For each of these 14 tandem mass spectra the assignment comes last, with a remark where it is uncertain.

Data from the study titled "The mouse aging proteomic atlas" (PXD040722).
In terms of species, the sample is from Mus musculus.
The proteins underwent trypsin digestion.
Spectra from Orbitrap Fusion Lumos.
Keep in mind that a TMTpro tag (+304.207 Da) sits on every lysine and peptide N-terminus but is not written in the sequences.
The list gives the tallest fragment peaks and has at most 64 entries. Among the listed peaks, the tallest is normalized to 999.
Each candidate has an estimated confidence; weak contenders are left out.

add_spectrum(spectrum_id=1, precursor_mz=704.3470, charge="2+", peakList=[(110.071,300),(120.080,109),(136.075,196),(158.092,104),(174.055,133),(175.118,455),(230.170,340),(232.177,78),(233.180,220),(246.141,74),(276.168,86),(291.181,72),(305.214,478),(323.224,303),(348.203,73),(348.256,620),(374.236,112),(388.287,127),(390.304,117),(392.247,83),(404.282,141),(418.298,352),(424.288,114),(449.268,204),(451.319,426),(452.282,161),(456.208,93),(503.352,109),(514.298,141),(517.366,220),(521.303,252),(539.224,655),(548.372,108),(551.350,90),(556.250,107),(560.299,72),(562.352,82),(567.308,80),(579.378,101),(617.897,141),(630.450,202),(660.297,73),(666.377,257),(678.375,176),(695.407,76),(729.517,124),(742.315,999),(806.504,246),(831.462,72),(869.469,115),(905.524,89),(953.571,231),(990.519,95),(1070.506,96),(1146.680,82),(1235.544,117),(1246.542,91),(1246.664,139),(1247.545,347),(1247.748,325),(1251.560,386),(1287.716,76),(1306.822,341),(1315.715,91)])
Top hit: FVDGEW(diox)YR
ID confidence: 90%
Fragment ions:
m/z 120.080: immonium F
m/z 136.075: immonium Y
m/z 158.092: y1-NH3+
m/z 175.118: y1+
m/z 305.214: cleaved tag
m/z 424.288: a1+
m/z 452.282: b1+
m/z 539.224: y3-NH3+
m/z 551.350: b2+
m/z 556.250: y3+
m/z 666.377: b3+
m/z 742.315: y5+
m/z 1070.506: b6+

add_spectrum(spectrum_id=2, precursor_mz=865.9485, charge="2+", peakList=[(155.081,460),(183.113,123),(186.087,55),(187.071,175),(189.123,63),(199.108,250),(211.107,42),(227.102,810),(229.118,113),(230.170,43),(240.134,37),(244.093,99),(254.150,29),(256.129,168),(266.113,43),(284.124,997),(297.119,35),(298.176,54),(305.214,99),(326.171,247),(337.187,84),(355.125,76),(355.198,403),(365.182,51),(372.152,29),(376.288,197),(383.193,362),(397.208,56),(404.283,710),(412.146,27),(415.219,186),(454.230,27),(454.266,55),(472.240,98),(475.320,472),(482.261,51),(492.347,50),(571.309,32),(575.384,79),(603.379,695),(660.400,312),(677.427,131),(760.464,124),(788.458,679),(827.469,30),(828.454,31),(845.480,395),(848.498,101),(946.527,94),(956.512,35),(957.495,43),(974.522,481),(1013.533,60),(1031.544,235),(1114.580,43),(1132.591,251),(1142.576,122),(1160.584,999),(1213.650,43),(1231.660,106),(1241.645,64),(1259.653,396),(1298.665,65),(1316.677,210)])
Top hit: VAQGQGEGEVGPEVA
ID confidence: 99%
Fragment ions:
m/z 155.081: int. GP
m/z 186.087: int. QG
m/z 187.071: int. GE
m/z 189.123: y2+
m/z 199.108: int. PE-CO
m/z 211.107: int. EV-H2O
m/z 227.102: int. PE
m/z 229.118: int. EV
m/z 244.093: int. GEG
m/z 254.150: int. VGP
m/z 266.113: int. GPE-H2O
m/z 284.124: int. GPE
m/z 305.214: cleaved tag
m/z 326.171: int. PEV
m/z 372.152: int. GQGE
m/z 376.288: a1+
m/z 383.193: int. EVGP
m/z 397.208: y4-H2O+
m/z 404.283: b1+
m/z 415.219: y4+
m/z 454.230: y5-H2O+
m/z 472.240: y5+
m/z 475.320: b2+
m/z 571.309: y6+
m/z 575.384: a3+
m/z 603.379: b3+
m/z 660.400: b4+
m/z 760.464: a5+
m/z 788.458: b5+
m/z 827.469: b6-H2O+
m/z 828.454: b6-NH3+
m/z 845.480: b6+
m/z 946.527: a7+
m/z 956.512: b7-H2O+
m/z 957.495: b7-NH3+
m/z 974.522: b7+
m/z 1013.533: b8-H2O+
m/z 1031.544: b8+
m/z 1132.591: a9+
m/z 1142.576: b9-H2O+
m/z 1160.584: b9+
m/z 1231.660: a10+
m/z 1241.645: b10-H2O+
m/z 1259.653: b10+
m/z 1298.665: b11-H2O+
m/z 1316.677: b11+

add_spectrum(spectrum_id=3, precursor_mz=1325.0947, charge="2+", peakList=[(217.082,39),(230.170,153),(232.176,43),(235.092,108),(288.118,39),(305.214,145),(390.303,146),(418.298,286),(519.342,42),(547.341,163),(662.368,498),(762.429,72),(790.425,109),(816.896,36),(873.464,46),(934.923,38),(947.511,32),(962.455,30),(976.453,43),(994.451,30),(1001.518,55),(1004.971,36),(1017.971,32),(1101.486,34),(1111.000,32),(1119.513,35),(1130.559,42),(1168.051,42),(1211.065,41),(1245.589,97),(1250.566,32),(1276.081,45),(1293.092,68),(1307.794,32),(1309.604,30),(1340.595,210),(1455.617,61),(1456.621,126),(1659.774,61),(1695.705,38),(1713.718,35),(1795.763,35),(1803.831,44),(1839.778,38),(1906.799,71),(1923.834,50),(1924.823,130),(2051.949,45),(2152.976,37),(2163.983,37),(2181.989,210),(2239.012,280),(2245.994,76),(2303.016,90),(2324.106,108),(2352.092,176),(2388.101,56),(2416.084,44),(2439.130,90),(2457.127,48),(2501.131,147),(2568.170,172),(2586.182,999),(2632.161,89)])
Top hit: LEDQM(ox)QEDREEGSFTEGLSE
ID confidence: 90%
Fragment ions:
m/z 217.082: y2-H2O+
m/z 235.092: y2+
m/z 288.118: int. TEG
m/z 305.214: cleaved tag
m/z 390.303: a1+
m/z 418.298: b1+
m/z 519.342: a2+
m/z 547.341: b2+
m/z 662.368: b3+
m/z 762.429: a4+
m/z 790.425: b4+
m/z 873.464: b5-CH4SO+
m/z 1001.518: b6-CH4SO+
m/z 1130.559: b7-CH4SO+
m/z 1245.589: b8-CH4SO+
m/z 1293.092: parent-CH4SO++
m/z 1340.595: y12+
m/z 1455.617: y13+
m/z 1659.774: b11-CH4SO+
m/z 1695.705: y15-NH3+
m/z 1795.763: y16-CH4SO+
m/z 1803.831: b13-CH4SO+
m/z 2051.949: b15-CH4SO+

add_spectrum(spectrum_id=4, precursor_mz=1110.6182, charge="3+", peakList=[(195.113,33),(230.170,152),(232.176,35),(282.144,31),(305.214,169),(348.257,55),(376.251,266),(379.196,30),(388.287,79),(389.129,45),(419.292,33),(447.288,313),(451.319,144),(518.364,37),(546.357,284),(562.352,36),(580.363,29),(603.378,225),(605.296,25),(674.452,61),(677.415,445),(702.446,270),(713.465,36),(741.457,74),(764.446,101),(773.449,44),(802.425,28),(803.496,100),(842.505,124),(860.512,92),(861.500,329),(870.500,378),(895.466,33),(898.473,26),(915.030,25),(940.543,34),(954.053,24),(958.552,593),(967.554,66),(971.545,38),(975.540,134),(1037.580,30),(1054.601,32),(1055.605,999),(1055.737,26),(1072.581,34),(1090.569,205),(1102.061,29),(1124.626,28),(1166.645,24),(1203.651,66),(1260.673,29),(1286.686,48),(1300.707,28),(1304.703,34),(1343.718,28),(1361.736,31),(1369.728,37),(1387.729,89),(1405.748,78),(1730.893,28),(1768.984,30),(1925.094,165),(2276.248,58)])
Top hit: AAVGVTGN(deam)DITTPPNKEPPPSPEK
ID confidence: 99%
Fragment ions:
m/z 195.113: int. PP
m/z 282.144: int. PPS
m/z 305.214: cleaved tag
m/z 348.257: a1+
m/z 376.251: b1+
m/z 379.196: int. PPPS
m/z 389.129: int. TGN(deam)D
m/z 419.292: a2+
m/z 447.288: b2+
m/z 451.319: y1+
m/z 518.364: a3+
m/z 546.357: b3+
m/z 562.352: y2-H2O+
m/z 580.363: y2+
m/z 603.378: b4+
m/z 605.296: int. PPPSPE
m/z 674.452: a5+
m/z 677.415: y3+
m/z 702.446: b5+
m/z 741.457: int. PPNK
m/z 764.446: y4+
m/z 773.449: int. PNKE
m/z 803.496: b6+
m/z 842.505: b7-H2O+
m/z 860.512: b7+
m/z 861.500: y5+
m/z 870.500: int. PPNKE
m/z 940.543: y6-H2O+
m/z 954.053: y12-H2O++
m/z 958.552: y6+
m/z 967.554: int. PPNKEP
m/z 975.540: b8+
m/z 1055.605: y7+
m/z 1090.569: b9+
m/z 1166.645: y8-H2O+
m/z 1203.651: b10+
m/z 1286.686: b11-H2O+
m/z 1304.703: b11+
m/z 1387.729: b12-H2O+
m/z 1405.748: b12+
m/z 1925.094: y12+

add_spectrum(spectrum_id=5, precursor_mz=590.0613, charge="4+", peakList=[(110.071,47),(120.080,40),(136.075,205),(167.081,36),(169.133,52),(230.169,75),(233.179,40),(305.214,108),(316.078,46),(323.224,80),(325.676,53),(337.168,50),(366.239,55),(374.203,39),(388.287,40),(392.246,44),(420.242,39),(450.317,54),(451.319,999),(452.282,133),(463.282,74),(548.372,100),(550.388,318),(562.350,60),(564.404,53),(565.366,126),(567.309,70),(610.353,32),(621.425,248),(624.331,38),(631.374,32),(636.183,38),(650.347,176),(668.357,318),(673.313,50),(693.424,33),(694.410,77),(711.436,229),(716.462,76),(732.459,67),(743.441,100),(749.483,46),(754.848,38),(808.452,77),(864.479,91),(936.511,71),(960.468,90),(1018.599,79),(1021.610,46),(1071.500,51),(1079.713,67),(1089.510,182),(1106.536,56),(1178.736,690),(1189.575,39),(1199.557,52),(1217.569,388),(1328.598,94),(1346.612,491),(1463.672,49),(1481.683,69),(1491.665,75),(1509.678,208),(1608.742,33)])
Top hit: FLENQEQEYVQAVK plus an aluminium ion in place of three protons (+23.958 Da), site not determined
ID confidence: 90%
Fragment ions:
m/z 120.080: immonium F
m/z 136.075: immonium Y
m/z 305.214: cleaved tag
m/z 451.319: y1+
m/z 452.282: b1+
m/z 550.388: y2+
m/z 565.366: b2+
m/z 621.425: y3+
m/z 694.410: b3+
m/z 732.459: y4-NH3+
m/z 749.483: y4+
m/z 808.452: b4+
m/z 936.511: b5+
m/z 1071.500: b6-H2O+
m/z 1089.510: b6+
m/z 1189.575: a7+
m/z 1199.557: b7-H2O+
m/z 1217.569: b7+
m/z 1328.598: b8-H2O+
m/z 1346.612: b8+
m/z 1481.683: a9+
m/z 1491.665: b9-H2O+
m/z 1509.678: b9+
m/z 1608.742: b10+

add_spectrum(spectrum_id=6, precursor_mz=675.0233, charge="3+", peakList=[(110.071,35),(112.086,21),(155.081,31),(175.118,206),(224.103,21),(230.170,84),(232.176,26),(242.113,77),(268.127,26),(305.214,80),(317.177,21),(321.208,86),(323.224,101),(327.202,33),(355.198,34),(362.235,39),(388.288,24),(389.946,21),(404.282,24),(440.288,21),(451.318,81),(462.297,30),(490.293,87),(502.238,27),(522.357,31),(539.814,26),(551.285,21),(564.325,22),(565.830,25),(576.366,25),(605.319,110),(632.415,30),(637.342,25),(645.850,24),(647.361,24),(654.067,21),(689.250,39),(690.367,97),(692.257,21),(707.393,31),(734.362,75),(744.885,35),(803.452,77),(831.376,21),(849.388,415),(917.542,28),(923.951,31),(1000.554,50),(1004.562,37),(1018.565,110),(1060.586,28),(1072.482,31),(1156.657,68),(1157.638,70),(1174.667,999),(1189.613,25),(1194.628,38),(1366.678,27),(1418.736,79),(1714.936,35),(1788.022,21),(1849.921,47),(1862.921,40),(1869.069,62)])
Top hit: GQN(deam)EDPGSLLTQFRR
ID confidence: 99%
Fragment ions:
m/z 112.086: immonium R-NH3
m/z 155.081: int. PG
m/z 175.118: y1+
m/z 224.103: int. PGS-H2O
m/z 242.113: int. PGS
m/z 305.214: cleaved tag
m/z 355.198: int. PGSL
m/z 362.235: b1+
m/z 462.297: a2+
m/z 490.293: b2+
m/z 605.319: b3+
m/z 690.367: y5-NH3+
m/z 707.393: y5+
m/z 734.362: b4+
m/z 803.452: y6-NH3+
m/z 831.376: b5-H2O+
m/z 849.388: b5+
m/z 1060.586: y9-NH3+
m/z 1072.482: b8-H2O+
m/z 1156.657: y10-H2O+
m/z 1157.638: y10-NH3+
m/z 1174.667: y10+
m/z 1418.736: y12+

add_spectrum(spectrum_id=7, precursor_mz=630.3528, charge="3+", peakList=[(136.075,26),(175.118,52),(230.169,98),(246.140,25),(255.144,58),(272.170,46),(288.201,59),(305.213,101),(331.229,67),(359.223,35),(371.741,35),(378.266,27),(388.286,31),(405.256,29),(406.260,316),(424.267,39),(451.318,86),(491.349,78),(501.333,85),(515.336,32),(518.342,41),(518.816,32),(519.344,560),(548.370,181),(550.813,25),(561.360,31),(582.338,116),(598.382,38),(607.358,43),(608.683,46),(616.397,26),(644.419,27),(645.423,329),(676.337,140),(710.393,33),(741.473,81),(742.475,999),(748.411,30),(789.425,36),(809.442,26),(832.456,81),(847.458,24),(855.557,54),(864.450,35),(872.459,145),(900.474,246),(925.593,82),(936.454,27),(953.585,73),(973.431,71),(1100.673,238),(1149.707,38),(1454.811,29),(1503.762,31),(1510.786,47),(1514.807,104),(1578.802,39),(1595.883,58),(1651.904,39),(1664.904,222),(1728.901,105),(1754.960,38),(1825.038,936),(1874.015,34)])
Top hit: TKDM(ox)LPGSYPR
ID confidence: 90%
Fragment ions:
m/z 136.075: immonium Y
m/z 175.118: y1+
m/z 255.144: y2-NH3+
m/z 272.170: y2+
m/z 305.213: cleaved tag
m/z 378.266: a1+
m/z 406.260: b1+
m/z 550.813: b4++
m/z 607.358: b5++
m/z 676.337: y6+
m/z 789.425: y7+
m/z 809.442: b9++
m/z 872.459: y8-CH4SO+
m/z 925.593: a3+
m/z 936.454: y8+
m/z 953.585: b3+
m/z 1149.707: b5-CH4SO+
m/z 1454.811: b8+

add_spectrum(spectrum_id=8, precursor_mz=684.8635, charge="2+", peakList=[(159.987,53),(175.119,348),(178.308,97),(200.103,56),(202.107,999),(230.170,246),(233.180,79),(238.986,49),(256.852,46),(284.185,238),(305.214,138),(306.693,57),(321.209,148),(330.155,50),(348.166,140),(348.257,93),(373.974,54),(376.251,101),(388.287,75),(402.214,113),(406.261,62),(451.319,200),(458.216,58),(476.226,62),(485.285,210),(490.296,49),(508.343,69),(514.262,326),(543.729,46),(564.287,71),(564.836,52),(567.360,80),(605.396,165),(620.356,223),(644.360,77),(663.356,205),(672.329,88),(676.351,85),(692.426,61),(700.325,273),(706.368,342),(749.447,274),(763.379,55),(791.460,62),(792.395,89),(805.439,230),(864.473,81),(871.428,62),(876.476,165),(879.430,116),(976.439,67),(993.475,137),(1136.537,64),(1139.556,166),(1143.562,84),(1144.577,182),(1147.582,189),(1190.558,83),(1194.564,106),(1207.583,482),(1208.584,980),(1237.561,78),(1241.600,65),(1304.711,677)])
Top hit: ANSEVAQW(kyn)R
ID confidence: 90%
Fragment ions:
m/z 175.119: y1+
m/z 305.214: cleaved tag
m/z 348.166: y2-NH3+
m/z 348.257: a1+
m/z 376.251: b1+
m/z 476.226: y3-NH3+
m/z 490.296: b2+
m/z 564.287: y4+
m/z 663.356: y5+
m/z 676.351: parent-NH3++
m/z 706.368: b4+
m/z 792.395: y6+
m/z 805.439: b5+
m/z 876.476: b6+
m/z 879.430: y7+
m/z 976.439: y8-NH3+
m/z 993.475: y8+

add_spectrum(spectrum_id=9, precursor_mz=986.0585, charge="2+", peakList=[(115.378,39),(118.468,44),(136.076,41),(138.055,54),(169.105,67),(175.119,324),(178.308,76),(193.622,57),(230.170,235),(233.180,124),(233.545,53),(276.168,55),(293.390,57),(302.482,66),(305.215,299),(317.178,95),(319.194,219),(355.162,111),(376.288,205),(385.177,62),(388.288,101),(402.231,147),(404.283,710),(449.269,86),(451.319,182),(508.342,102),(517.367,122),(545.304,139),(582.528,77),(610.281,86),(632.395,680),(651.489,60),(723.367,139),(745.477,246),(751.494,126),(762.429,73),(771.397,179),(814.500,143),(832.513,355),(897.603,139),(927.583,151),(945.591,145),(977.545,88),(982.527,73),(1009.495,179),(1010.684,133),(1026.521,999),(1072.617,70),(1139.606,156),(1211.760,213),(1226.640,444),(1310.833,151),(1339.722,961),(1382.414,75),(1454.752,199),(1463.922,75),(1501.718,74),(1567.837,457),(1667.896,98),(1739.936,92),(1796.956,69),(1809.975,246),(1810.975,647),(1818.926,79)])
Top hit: VLDISIPASPEQIQ(deam)R
ID confidence: 65%
Alternative assignments: VLDISIPASPEQ(deam)IQR, 30%
Fragment ions (first sequence):
m/z 175.119: y1+
m/z 305.215: cleaved tag
m/z 355.162: int. PEQ
m/z 376.288: a1+
m/z 404.283: b1+
m/z 517.367: b2+
m/z 545.304: y4+
m/z 610.281: int. PASPEQ
m/z 632.395: b3+
m/z 745.477: b4+
m/z 771.397: y6+
m/z 814.500: b5-H2O+
m/z 832.513: b5+
m/z 927.583: b6-H2O+
m/z 945.591: b6+
m/z 977.545: parent-NH3++
m/z 1009.495: y9-NH3+
m/z 1026.521: y9+
m/z 1139.606: y10+
m/z 1226.640: y11+
m/z 1339.722: y12+
m/z 1454.752: y13+
m/z 1567.837: y14+

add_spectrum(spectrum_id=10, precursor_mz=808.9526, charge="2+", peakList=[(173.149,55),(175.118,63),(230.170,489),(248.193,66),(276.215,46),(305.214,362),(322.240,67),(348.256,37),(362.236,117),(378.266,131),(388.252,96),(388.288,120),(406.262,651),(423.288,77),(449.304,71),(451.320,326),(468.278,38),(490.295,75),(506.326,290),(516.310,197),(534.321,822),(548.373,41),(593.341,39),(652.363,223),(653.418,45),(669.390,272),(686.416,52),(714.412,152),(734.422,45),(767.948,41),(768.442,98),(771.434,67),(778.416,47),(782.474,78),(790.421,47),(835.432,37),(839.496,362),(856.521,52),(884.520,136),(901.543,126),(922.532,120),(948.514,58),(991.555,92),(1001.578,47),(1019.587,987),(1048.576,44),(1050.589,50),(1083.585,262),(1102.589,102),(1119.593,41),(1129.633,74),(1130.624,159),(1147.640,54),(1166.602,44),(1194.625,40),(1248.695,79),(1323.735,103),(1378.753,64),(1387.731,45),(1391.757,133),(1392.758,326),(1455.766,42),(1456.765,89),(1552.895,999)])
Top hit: TQPM(ox)GLW(diox)K
ID confidence: 70%
Alternative assignments: TQP(ox)MGLW(diox)K, 20%
Fragment ions (first sequence):
m/z 305.214: cleaved tag
m/z 378.266: a1+
m/z 406.262: b1+
m/z 451.320: y1+
m/z 506.326: a2+
m/z 516.310: b2-H2O+
m/z 534.321: b2+
m/z 652.363: y2-NH3+
m/z 669.390: y2+
m/z 714.412: b4-CH4SO+
m/z 771.434: b5-CH4SO+
m/z 778.416: b4+
m/z 782.474: y3+
m/z 835.432: b5+
m/z 839.496: y4+
m/z 884.520: b6-CH4SO+
m/z 922.532: y5-CH4SO+
m/z 948.514: b6+
m/z 1019.587: y6-CH4SO+
m/z 1083.585: y6+
m/z 1102.589: b7-CH4SO+
m/z 1147.640: y7-CH4SO+
m/z 1194.625: y7-NH3+

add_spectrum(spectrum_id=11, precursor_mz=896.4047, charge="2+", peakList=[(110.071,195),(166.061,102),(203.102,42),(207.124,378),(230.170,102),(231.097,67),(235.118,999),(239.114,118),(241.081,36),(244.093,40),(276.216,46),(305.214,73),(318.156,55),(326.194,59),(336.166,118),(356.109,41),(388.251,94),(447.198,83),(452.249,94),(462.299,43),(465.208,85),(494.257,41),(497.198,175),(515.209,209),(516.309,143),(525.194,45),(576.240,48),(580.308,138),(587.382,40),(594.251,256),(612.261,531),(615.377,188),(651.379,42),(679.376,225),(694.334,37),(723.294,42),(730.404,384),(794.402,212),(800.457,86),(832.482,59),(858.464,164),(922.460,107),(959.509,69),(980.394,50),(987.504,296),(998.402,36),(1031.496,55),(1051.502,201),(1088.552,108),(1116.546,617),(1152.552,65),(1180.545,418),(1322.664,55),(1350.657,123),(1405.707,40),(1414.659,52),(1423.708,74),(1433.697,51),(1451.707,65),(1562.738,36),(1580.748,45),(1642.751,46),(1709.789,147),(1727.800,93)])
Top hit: M(ox)QVDQEEPHTEE
ID confidence: 99%
Fragment ions:
m/z 110.071: immonium H
m/z 305.214: cleaved tag
m/z 318.156: int. PHT-H2O
m/z 336.166: int. PHT
m/z 452.249: b1+
m/z 465.208: int. EPHT
m/z 497.198: y4-H2O+
m/z 515.209: y4+
m/z 516.309: b2-CH4SO+
m/z 580.308: b2+
m/z 594.251: y5-H2O+
m/z 612.261: y5+
m/z 615.377: b3-CH4SO+
m/z 651.379: a3+
m/z 679.376: b3+
m/z 723.294: y6-H2O+
m/z 730.404: b4-CH4SO+
m/z 794.402: b4+
m/z 858.464: b5-CH4SO+
m/z 922.460: b5+
m/z 980.394: y8-H2O+
m/z 987.504: b6-CH4SO+
m/z 998.402: y8+
m/z 1051.502: b6+
m/z 1116.546: b7-CH4SO+
m/z 1152.552: a7+
m/z 1180.545: b7+
m/z 1350.657: b9-CH4SO+
m/z 1414.659: b9+
m/z 1451.707: b10-CH4SO+
m/z 1580.748: b11-CH4SO+

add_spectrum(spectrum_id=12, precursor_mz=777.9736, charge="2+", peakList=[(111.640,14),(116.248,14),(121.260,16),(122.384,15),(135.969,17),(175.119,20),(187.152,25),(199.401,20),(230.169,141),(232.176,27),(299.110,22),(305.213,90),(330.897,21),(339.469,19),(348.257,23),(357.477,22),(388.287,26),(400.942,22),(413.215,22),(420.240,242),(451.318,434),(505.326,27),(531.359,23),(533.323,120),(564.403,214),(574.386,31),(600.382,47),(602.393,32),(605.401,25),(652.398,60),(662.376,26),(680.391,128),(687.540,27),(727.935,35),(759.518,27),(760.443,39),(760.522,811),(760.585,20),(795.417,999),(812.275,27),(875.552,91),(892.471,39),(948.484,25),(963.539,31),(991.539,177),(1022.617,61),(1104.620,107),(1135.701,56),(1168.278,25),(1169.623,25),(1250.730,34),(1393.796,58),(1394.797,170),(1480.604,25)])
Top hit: DLFDPVIK
ID confidence: 99%
Fragment ions:
m/z 305.213: cleaved tag
m/z 420.240: b1+
m/z 451.318: y1+
m/z 505.326: a2+
m/z 533.323: b2+
m/z 564.403: y2+
m/z 652.398: a3+
m/z 662.376: b3-H2O+
m/z 680.391: b3+
m/z 760.522: y4+
m/z 795.417: b4+
m/z 875.552: y5+
m/z 892.471: b5+
m/z 963.539: a6+
m/z 991.539: b6+
m/z 1022.617: y6+
m/z 1104.620: b7+
m/z 1135.701: y7+

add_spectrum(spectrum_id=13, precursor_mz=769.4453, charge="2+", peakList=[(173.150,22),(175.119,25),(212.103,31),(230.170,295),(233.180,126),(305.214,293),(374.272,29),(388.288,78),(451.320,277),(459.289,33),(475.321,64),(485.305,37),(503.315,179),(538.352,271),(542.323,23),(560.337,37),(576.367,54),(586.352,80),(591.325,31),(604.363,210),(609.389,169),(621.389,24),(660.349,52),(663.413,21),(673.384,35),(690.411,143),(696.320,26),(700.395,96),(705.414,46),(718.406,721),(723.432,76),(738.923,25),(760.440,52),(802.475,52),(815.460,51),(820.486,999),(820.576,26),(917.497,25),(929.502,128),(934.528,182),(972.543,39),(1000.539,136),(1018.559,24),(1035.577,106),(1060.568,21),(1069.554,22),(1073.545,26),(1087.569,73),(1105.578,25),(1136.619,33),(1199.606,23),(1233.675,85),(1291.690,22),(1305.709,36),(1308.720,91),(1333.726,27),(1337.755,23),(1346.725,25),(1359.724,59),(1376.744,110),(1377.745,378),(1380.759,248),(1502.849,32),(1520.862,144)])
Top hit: PTTNPNASK
ID confidence: 99%
Fragment ions:
m/z 212.103: int. NP
m/z 305.214: cleaved tag
m/z 374.272: a1+
m/z 451.320: y1+
m/z 475.321: a2+
m/z 485.305: b2-H2O+
m/z 503.315: b2+
m/z 538.352: y2+
m/z 576.367: a3+
m/z 586.352: b3-H2O+
m/z 604.363: b3+
m/z 609.389: y3+
m/z 690.411: a4+
m/z 700.395: b4-H2O+
m/z 718.406: b4+
m/z 723.432: y4+
m/z 760.440: parent-H2O++
m/z 802.475: y5-H2O+
m/z 815.460: b5+
m/z 820.486: y5+
m/z 917.497: y6-NH3+
m/z 929.502: b6+
m/z 934.528: y6+
m/z 972.543: a7+
m/z 1000.539: b7+
m/z 1035.577: y7+
m/z 1069.554: b8-H2O+
m/z 1087.569: b8+
m/z 1136.619: y8+

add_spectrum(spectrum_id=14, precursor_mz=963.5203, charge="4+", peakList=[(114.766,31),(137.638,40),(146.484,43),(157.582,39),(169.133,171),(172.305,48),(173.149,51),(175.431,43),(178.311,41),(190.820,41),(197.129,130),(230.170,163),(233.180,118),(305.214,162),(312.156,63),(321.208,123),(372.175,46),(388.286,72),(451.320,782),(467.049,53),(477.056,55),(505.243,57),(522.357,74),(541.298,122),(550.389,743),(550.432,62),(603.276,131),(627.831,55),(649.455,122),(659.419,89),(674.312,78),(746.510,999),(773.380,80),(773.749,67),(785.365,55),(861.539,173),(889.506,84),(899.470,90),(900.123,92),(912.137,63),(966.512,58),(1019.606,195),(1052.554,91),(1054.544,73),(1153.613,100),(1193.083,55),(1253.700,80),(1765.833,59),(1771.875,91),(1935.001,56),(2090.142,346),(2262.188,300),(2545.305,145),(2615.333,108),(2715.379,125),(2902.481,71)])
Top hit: EKEEETKTSN(deam)GDGPESTVSADPVVK
ID confidence: 80%
Fragment ions:
m/z 169.133: int. PV-CO
m/z 197.129: int. PV
m/z 305.214: cleaved tag
m/z 312.156: int. DPV
m/z 451.320: y1+
m/z 550.389: y2+
m/z 649.455: y3+
m/z 746.510: y4+
m/z 773.749: b13+++
m/z 861.539: y5+
m/z 1019.606: y7+
m/z 2090.142: b10+
m/z 2262.188: b12+
m/z 2545.305: b15+
m/z 2615.333: b16-NH3+
m/z 2715.379: b17-H2O+
m/z 2902.481: b19-NH3+